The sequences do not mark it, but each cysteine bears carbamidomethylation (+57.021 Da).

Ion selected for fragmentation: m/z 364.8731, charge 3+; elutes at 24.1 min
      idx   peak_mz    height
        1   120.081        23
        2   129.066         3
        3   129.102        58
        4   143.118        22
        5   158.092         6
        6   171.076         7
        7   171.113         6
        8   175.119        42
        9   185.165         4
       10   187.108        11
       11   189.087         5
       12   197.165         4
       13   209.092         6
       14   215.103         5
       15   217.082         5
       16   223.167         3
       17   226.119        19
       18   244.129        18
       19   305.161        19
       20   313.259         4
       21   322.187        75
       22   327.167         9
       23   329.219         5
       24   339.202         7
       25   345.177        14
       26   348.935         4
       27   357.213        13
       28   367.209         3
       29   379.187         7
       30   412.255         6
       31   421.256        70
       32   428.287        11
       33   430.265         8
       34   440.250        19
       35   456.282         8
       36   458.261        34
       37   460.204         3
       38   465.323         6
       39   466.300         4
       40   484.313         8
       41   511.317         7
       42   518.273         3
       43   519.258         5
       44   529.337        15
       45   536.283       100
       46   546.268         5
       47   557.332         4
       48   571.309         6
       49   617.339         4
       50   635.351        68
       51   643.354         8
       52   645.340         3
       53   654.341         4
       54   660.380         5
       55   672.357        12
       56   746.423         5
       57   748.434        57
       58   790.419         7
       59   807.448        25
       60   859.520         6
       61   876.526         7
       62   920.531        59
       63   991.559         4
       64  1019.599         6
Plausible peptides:
#1 TDKIVDVFR, probability 99%
Modified residues: none
Calculated mass: 1091.5975 Da
Share of listed intensity explained: 66%
Backbone bonds with an ion: 8 of 8
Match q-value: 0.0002
Protein match: CBS domain containing protein (ACA1_382260, L8GVX6)
Protein positions: 87-95
Neutral mass: 1091.597 Da
Marked peaks:
120.081  immonium F
158.092  y1-NH3
175.119  y1
187.108  int. VD-CO
189.087  a2
215.103  int. VD
217.082  b2
244.129  int. DK
305.161  y2-NH3
322.187  y2
327.167  b3-H2O
345.177  b3
357.213  int. DKI
421.256  y3
430.265  a4
440.250  b4-H2O
456.282  int. DKIV
458.261  b4
518.273  y4-H2O
519.258  y4-NH3
529.337  a5
536.283  y4
557.332  b5
617.339  y5-H2O
635.351  y5
654.341  b6-H2O
672.357  b6
748.434  y6
876.526  y7
991.559  y8

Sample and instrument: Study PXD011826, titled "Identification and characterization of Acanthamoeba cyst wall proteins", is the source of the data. The sample comes from Acanthamoeba castellanii str. Neff. Proteomic identification of cyst wall proteins of Acanthamoeba castellanii from purified mature cyst walls. Biological replicates were digested in solution or in gel with trypsin or chymotrypsin and analysed by LC-MS/MS to identify lectin families. Sample conditions: strain: Neff; material: purified mature cyst walls. Digestion of the proteins employed trypsin.